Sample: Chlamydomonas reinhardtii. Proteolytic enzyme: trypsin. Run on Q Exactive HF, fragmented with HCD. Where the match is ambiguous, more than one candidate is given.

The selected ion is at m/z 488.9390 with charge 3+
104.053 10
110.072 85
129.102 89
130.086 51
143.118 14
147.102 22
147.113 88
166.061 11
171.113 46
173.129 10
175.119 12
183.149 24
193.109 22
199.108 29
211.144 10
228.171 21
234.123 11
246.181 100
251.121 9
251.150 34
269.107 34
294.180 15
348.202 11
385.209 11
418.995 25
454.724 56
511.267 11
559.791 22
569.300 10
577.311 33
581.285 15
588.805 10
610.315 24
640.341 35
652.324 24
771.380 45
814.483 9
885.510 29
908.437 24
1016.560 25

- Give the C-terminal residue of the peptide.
  That is lysine (K).

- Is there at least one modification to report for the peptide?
  No modification to report.

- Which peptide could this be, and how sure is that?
    TPLHMASLRPDVK (very strong)

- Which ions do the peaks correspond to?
  246.181: y2, 129.102: y1-H2O, 147.113: y1, 110.072: H immonium, 130.086: y1-NH3, 171.113: a2, 251.150: int(LH), 269.107: int(HM), 577.311: y10^2, 885.510: y8, 199.108: b2, 1016.560: y9, 610.315: b11^2, 183.149: int(PL-CO), 228.171: y2-H2O, 294.180: b3-H2O, 385.209: y10^3, 348.202: int(PLH), 211.144: int(PL), 104.053: M immonium, 814.483: y7